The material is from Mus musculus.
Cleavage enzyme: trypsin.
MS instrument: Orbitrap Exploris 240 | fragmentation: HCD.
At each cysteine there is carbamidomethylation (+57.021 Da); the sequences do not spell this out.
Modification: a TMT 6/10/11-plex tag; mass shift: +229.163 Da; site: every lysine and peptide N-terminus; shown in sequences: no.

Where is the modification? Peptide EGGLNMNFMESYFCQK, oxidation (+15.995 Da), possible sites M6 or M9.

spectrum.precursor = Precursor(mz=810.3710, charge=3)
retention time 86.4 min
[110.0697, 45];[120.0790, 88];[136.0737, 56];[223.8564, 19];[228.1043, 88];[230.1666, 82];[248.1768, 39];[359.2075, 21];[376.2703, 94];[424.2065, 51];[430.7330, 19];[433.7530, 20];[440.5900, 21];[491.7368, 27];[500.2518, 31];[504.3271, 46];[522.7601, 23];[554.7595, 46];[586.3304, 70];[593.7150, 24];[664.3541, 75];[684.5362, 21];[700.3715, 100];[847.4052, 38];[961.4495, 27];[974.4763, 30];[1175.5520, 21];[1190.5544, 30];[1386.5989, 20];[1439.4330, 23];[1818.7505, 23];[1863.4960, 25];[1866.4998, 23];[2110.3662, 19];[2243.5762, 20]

M6 fits b(6)+ at 847.4052 and b(7)+ at 961.4495; the alternative, M9, fails to. The modified site is M6, giving EGGLNM[Oxidation]NFMESYFCQK.

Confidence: secure
Peak assignments:
120.0790	F immonium
136.0737	Y immonium
230.1666	intact tag
359.2075	b(1)+
376.2703	y(1)+
504.3271	y(2)+
586.3304	b(4)+
664.3541	y(3)+
700.3715	b(5)+
847.4052	b(6)+
961.4495	b(7)+
974.4763	y(5)+
1175.5520	b(9)-CH4SO+
1190.5544	y(7)+